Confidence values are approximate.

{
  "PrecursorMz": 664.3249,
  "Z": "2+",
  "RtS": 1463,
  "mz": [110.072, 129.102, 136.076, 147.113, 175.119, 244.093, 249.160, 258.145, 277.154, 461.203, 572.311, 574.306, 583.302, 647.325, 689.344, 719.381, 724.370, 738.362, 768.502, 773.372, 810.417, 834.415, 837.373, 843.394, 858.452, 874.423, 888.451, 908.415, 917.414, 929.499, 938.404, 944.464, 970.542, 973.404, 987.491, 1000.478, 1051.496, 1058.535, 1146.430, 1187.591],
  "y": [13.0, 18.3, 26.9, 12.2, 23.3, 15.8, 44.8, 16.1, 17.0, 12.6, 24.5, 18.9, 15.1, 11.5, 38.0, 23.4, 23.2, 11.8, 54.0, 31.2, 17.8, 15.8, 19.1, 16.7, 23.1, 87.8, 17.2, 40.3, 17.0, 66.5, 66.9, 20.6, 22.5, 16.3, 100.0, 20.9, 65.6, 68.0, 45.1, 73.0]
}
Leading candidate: LYLTM[Oxidation]DELADK
Assignment confidence: 0.90
Formula: C58H94N12O21S; Mass error: -1.9 ppm; Intensity explained: 25%; Bonds covered: 4 of 10; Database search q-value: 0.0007; Order taken from the database: L1-Y2, M5-D10
Marked peaks: 129.102 is y1-18; 136.076 is imm(Y); 147.113 is y1; 249.160 is a2; 277.154 is b2; 461.203 is y8-17^2; 773.372 is y7-64; 837.373 is y7; 938.404 is y8; 1051.496 is y9

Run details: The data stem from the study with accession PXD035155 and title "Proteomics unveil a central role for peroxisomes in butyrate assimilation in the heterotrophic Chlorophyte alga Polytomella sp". Sample: Polytomella sp. SAG 198.80. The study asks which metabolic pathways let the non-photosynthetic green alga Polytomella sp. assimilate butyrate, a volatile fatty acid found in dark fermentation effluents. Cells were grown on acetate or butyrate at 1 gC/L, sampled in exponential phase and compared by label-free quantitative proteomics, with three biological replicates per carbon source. The sample: strain: SAG 198.80; material: cells; medium: HAP medium with acetate (1 gC/L); time: exponential growth phase. Digestion enzyme: trypsin. The mass spectrometer was Q Exactive HF.